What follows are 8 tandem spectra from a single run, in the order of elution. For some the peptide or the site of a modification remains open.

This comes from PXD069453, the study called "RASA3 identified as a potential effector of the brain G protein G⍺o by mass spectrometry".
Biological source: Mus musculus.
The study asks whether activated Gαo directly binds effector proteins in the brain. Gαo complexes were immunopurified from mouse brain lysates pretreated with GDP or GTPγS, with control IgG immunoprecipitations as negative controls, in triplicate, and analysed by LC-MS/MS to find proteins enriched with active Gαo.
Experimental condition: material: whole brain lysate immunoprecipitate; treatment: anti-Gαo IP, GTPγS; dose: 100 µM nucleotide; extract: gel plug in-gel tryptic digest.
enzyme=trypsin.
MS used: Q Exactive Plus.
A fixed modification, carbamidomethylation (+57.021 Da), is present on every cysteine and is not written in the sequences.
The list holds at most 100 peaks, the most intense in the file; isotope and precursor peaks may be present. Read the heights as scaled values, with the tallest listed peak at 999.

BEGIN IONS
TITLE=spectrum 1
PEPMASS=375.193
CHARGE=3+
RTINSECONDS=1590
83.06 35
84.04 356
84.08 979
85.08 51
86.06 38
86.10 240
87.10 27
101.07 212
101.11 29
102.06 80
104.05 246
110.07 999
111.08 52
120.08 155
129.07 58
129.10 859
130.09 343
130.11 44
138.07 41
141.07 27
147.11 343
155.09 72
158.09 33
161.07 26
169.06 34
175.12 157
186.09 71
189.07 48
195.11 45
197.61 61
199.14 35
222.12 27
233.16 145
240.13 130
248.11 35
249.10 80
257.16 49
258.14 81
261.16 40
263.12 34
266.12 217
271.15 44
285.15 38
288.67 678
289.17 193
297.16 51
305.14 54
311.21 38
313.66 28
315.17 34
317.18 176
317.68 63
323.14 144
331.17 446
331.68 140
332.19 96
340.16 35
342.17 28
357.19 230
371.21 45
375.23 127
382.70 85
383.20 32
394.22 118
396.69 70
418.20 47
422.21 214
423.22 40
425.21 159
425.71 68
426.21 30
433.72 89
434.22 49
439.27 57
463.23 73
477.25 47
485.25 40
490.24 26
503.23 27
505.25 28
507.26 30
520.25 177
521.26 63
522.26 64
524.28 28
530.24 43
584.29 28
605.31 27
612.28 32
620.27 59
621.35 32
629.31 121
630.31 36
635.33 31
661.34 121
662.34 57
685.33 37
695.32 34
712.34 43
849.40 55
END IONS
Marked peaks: 147.11 [y1+ +K] | 382.70 [y6++] | 84.04 [b1+ +[Delta:H(2)C(2)]-G] | 584.29 [b5+] | 712.34 [b6+ +Q] | 849.40 [b7+ +H] | 425.21 [b7++] | 129.10 [y1-H2O+] | 130.09 [y1-NH3+] | 257.16 [y2-H2O+] | 258.14 [y2-NH3+] | 394.22 [y3-H2O+] | 342.17 [b3-H2O+] | 695.32 [b6-NH3+] | 332.19 [a3+] | 84.08 [immonium K-NH3] | 86.10 [immonium L/I] | 101.07 [immonium Q] | 101.11 [immonium K] | 110.07 [immonium H] | 85.08 [immonium K-NH3 isotope] | 87.10 [immonium L/I isotope] | 111.08 [immonium H isotope] | 130.11 [y1-H2O+ isotope] | 383.20 [y6++ isotope] | 425.71 [b7++ isotope] | 426.21 [b7++ 2nd isotope]
Peptide call: [Delta:H(2)C(2)]-GYISHQHQK (prob. 90%)
Explained intensity: 46%
Source protein: PCI domain-containing protein 2 (Pcid2, Q8BFV2)
Order not fixed by the main ion series: Y2-I3, S4-H5

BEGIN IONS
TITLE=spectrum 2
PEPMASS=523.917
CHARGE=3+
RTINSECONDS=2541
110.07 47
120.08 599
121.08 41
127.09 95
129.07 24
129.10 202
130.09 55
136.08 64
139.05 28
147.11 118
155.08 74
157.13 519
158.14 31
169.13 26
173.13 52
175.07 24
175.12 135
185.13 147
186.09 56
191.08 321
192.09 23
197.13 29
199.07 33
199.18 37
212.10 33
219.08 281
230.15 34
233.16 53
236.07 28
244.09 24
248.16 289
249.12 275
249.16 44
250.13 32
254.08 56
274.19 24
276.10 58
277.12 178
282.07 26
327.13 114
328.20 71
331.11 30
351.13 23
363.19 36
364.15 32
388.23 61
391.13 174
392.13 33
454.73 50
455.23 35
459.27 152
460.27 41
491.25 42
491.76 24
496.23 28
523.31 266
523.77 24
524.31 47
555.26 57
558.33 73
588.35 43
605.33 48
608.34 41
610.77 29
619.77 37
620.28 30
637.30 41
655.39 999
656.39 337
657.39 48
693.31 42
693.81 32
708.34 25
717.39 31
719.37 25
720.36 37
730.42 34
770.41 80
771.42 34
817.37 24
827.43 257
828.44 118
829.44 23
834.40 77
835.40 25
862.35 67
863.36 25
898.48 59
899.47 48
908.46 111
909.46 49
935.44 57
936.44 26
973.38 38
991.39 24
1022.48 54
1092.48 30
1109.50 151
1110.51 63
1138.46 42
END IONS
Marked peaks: 147.11 [y1+ +K] | 248.16 [y2+ +T] | 363.19 [y3+ +D] | 605.33 [y5+ +NK] | 720.36 [y6+ +N[Deamidated]] | 834.40 [y7+ +N] | 935.44 [y8+ +T] | 1022.48 [y9+ +S] | 1109.50 [y10+ +S] | 555.26 [y10++] | 619.77 [y11++ +E] | 693.31 [y12++ +F] | 185.13 [b2+ +AL] | 129.10 [y1-H2O+] | 130.09 [y1-NH3+] | 230.15 [y2-H2O+] | 817.37 [y7-NH3+] | 1092.48 [y10-NH3+] | 610.77 [y11-H2O++] | 157.13 [a2+] | 364.15 [internal-FES] | 120.08 [immonium F] | 121.08 [immonium F isotope] | 158.14 [a2+ isotope] | 249.16 [y2+ isotope] | 620.28 [y11++ isotope] | 693.81 [y12++ isotope] | 835.40 [y7+ isotope] | 936.44 [y8+ isotope] | 1110.51 [y10+ isotope]
Peptide call: ALFESSTNN[Deamidated]NKDTK (prob. 50%) or ALFESSTN[Deamidated]NNKDTK (prob. 45%)
These differ only in where the modification sits.
Source protein: Unconventional myosin-VI (Myo6, Q64331)

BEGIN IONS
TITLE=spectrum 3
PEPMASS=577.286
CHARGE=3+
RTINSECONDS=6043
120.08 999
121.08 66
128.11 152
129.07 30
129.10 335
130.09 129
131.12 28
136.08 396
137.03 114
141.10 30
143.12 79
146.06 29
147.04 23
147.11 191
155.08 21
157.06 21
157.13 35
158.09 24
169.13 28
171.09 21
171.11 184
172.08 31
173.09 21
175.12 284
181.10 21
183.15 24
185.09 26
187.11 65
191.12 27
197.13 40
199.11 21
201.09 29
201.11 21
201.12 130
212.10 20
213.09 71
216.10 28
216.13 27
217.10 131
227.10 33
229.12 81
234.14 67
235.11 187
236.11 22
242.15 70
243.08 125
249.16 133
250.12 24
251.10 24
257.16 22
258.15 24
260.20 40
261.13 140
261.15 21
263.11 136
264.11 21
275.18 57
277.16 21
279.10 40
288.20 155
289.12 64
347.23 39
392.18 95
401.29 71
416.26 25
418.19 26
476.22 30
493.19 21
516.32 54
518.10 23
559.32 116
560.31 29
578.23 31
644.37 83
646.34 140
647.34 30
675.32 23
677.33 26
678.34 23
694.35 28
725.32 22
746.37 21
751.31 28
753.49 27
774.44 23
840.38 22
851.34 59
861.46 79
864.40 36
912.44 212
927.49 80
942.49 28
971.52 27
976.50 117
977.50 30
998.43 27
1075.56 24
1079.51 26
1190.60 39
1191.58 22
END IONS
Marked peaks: 147.11 [y1+ +K] | 234.14 [y2+ +S] | 347.23 [y3+ +L] | 559.32 [y5+ +PD] | 646.34 [y6+ +S] | 774.44 [y7+ +K] | 861.46 [y8+ +S] | 976.50 [y9+ +D] | 1075.56 [y10+ +V] | 1190.60 [y11+ +D] | 677.33 [y12++ +Y] | 263.11 [b2+ +FD] | 129.10 [y1-H2O+] | 130.09 [y1-NH3+] | 216.13 [y2-H2O+] | 235.11 [a2+] | 392.18 [internal-DLY] | 418.19 [internal-DSKS] | 493.19 [internal-YDVD] | 120.08 [immonium F] | 136.08 [immonium Y] | 121.08 [immonium F isotope] | 236.11 [a2+ isotope] | 264.11 [b2+ isotope] | 647.34 [y6+ isotope] | 977.50 [y9+ isotope]
Peptide call: FDLYDVDSKSPDLSK at M+1 (prob. 99%)
Explained intensity: 46%
Source protein: Copine-5 (Cpne5, Q8JZW4)
Order not fixed by the main ion series: F1-D2, P11-D12

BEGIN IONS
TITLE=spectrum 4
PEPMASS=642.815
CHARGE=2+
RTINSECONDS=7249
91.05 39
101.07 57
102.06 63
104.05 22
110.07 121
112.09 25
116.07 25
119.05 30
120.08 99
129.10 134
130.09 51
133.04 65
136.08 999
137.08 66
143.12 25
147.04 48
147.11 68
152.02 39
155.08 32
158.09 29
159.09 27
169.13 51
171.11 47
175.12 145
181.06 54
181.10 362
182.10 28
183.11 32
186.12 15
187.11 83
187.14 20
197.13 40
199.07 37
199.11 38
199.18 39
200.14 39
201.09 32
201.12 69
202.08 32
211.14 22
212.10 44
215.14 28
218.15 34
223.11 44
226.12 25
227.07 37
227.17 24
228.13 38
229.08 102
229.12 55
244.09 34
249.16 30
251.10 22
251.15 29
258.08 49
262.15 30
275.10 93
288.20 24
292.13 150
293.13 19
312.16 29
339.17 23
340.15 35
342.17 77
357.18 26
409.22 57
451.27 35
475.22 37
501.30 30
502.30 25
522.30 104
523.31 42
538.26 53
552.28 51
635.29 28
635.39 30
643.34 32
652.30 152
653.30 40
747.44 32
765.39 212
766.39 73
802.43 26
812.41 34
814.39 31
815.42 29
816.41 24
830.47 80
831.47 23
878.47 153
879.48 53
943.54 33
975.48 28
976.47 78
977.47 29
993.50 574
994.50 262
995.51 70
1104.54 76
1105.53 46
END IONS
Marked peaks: 175.12 [y1+ +R] | 262.15 [y2+ +S] | 409.22 [y3+ +F] | 538.26 [y4+ +E] | 652.30 [y5+ +N] | 765.39 [y6+ +L] | 878.47 [y7+ +L] | 993.50 [y8+ +N[Deamidated]] | 292.13 [b2+ +YQ] | 158.09 [y1-NH3+] | 975.48 [y8-H2O+] | 976.47 [y8-NH3+] | 1104.54 [y9-NH3+] | 552.28 [y9-H2O++] | 275.10 [b2-NH3+] | 199.18 [internal-LL-CO] | 200.14 [internal-LN-CO] | 201.12 [internal-N[Deamidated]L-CO] | 227.17 [internal-LL] | 228.13 [internal-LN] | 229.12 [internal-N[Deamidated]L] | 244.09 [internal-QN[Deamidated]] | 357.18 [internal-QN[Deamidated]L] | 101.07 [immonium Q] | 102.06 [immonium E] | 112.09 [immonium R-NH3] | 120.08 [immonium F] | 136.08 [immonium Y] | 137.08 [immonium Y isotope] | 293.13 [b2+ isotope] | 653.30 [y5+ isotope] | 766.39 [y6+ isotope] | 879.48 [y7+ isotope] | 977.47 [y8-NH3+ isotope] | 994.50 [y8+ isotope] | 995.51 [y8+ 2nd isotope]
Peptide call: YQN[Deamidated]LLNEFSR (prob. 99%)
Explained intensity: 58%
Source protein: Unconventional myosin-Va (Myo5a, Q99104)
Order not fixed by the main ion series: Y1-Q2

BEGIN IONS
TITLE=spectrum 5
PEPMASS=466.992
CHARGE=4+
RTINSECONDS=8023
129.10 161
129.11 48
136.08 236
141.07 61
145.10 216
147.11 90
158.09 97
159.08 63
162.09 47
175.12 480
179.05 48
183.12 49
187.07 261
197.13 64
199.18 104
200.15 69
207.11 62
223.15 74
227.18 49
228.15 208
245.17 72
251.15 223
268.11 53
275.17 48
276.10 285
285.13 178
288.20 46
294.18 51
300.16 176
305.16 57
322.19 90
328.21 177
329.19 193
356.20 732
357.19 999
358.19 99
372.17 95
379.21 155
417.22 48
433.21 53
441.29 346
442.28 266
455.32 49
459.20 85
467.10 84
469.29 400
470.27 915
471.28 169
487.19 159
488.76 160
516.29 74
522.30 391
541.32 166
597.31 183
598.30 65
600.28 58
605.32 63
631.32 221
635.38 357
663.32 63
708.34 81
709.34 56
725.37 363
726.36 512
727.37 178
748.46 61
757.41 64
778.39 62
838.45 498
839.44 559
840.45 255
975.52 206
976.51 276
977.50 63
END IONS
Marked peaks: 175.12 [y1+ +R] | 322.19 [y2+ +F] | 597.31 [y4+ +QF] | 725.37 [y5+ +Q] | 838.45 [y6+ +L] | 975.52 [y7+ +H] | 605.32 [y9++ +SF] | 228.15 [b2+ +RA] | 357.19 [b3+ +Q[Deamidated]] | 470.27 [b4+ +L] | 158.09 [y1-NH3+] | 305.16 [y2-NH3+] | 708.34 [y5-NH3+] | 129.11 [a1+] | 200.15 [a2+] | 329.19 [a3+] | 442.28 [a4+] | 300.16 [internal-LAD] | 372.17 [internal-SFH] | 379.21 [internal-HLQ] | 487.19 [internal-DSFH] | 358.19 [b3+ isotope] | 471.28 [b4+ isotope] | 709.34 [y5-NH3+ isotope]
Peptide call: RAQ[Deamidated]LADSFHLQQFFR (prob. 65%) or RAQLADSFHLQ[Deamidated]QFFR (prob. 20%) or anything else (prob. 15%)
These differ only in where the modification sits.
Source protein: Spectrin alpha chain, non-erythrocytic 1 (Sptan1, P16546)

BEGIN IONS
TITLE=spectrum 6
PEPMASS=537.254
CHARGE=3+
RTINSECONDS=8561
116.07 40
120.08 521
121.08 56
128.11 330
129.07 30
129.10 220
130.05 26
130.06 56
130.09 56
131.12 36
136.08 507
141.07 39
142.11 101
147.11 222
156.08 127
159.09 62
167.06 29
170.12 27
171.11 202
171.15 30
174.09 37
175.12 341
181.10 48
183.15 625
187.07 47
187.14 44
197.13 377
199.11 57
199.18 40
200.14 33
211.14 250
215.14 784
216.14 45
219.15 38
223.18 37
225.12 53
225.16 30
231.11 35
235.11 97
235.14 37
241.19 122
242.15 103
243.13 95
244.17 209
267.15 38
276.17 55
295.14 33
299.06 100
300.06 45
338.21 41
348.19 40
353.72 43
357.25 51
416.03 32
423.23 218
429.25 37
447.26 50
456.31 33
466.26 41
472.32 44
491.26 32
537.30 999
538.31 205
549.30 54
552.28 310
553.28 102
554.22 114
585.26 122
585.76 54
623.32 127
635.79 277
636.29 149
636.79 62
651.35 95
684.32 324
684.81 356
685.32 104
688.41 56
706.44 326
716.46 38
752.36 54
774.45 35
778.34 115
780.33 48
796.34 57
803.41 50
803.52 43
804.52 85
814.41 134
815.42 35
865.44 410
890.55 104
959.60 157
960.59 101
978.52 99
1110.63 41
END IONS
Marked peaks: 175.12 [y1+ +R] | 276.17 [y2+ +T] | 423.23 [y3+ +F] | 552.28 [y4+ +E] | 651.35 [y5+ +V] | 814.41 [y6+ +Y] | 585.26 [y9++ +AFD[Cation:Na]] | 635.79 [y10++ +T] | 684.32 [y11++ +P] | 243.13 [b2+ +EL] | 796.34 [b7+] | 225.12 [b2-H2O+] | 778.34 [b7-H2O+] | 215.14 [a2+] | 554.22 [internal-PTAFD[Cation:Na]] | 120.08 [immonium F] | 136.08 [immonium Y] | 121.08 [immonium F isotope] | 216.14 [a2+ isotope] | 553.28 [y4+ isotope] | 585.76 [y9++ isotope] | 636.29 [y10++ isotope] | 636.79 [y10++ 2nd isotope] | 684.81 [y11++ isotope] | 685.32 [y11++ 2nd isotope] | 815.42 [y6+ isotope]
Peptide call: ELPTAFDYVEFTR plus a sodium ion in place of a proton (+21.982 Da), site not determined (prob. 90%)
Source protein: Spectrin alpha chain, non-erythrocytic 1 (Sptan1, P16546)

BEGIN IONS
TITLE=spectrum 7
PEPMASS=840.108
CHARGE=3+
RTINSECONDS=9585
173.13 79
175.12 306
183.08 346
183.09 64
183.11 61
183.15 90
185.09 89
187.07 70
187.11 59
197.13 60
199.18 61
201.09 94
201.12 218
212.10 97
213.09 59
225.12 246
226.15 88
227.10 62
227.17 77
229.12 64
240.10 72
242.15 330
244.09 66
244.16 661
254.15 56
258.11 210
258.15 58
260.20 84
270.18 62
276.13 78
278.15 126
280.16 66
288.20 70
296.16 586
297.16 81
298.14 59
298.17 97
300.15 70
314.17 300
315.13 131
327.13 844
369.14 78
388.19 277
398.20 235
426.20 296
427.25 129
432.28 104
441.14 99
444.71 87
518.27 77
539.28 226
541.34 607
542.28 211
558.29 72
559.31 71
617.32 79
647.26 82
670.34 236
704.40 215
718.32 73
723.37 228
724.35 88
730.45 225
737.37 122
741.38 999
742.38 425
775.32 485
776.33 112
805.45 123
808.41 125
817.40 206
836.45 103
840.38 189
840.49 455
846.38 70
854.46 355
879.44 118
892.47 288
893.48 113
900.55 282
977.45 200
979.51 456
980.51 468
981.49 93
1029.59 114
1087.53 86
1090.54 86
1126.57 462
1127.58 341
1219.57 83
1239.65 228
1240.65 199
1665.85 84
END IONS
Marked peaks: 244.16 [y2+ +PK] | 541.34 [y5+ +PSL] | 704.40 [y6+ +Y] | 805.45 [y7+ +T] | 892.47 [y8+ +S] | 979.51 [y9+ +S] | 1126.57 [y10+ +F] | 1239.65 [y11+ +L] | 201.09 [b2+ +[Acetyl]-AS] | 314.17 [b3+ +L] | 427.25 [b4+ +L] | 542.28 [b5+ +D] | 670.34 [b6+ +Q] | 741.38 [b7+ +A] | 854.46 [b8+ +L] | 226.15 [y2-H2O+] | 980.51 [y18-NH3++] | 183.08 [b2-H2O+] | 296.16 [b3-H2O+] | 723.37 [b7-H2O+] | 724.35 [b7-NH3+] | 836.45 [b8-H2O+] | 173.13 [internal-SL-CO] | 183.11 [internal-SL-H2O] | 185.09 [internal-PS] | 199.18 [internal-LL-CO] | 201.12 [internal-SL] | 212.10 [internal-PN] | 227.17 [internal-LL] | 229.12 [internal-LD] | 244.09 [internal-DQ] | 280.16 [internal-PSL-H2O] | 298.17 [internal-PSL] | 315.13 [internal-DQA] | 327.13 [internal-PND] | 426.20 [internal-PNDV] | 539.28 [internal-PNDVL] | 297.16 [b3-H2O+ isotope] | 742.38 [b7+ isotope] | 893.48 [y8+ isotope] | 1240.65 [y11+ isotope]
Peptide call: [Acetyl]-ASLLDQALPNDVLFSSTYPSLPK (prob. 85%) or anything else (prob. 15%)
Explained intensity: 60%
Source protein: Signal-induced proliferation-associated 1-like protein 1 (Sipa1l1, Q8C0T5)
Order not fixed by the main ion series: A1-S2, P9-V12, P19-L21, P22-K23

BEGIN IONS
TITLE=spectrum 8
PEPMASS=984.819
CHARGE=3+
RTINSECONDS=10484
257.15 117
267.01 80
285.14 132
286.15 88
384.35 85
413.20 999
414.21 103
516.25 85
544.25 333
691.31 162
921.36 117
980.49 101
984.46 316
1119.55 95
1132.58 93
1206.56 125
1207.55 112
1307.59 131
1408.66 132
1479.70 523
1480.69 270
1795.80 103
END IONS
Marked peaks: 1206.56 [y10+] | 1408.66 [y12+ +TT] | 1479.70 [y13+ +A] | 285.14 [b2+ +[Acetyl]-LE] | 413.20 [b3+ +Q] | 544.25 [b4+ +M] | 691.31 [b5+ +F] | 257.15 [a2+] | 516.25 [a4+] | 414.21 [b3+ isotope] | 1480.69 [y13+ isotope]
Peptide call: [Acetyl]-LEQMFLVALADTVATTSTELDENRDK (prob. 40%) or anything else (prob. 60%)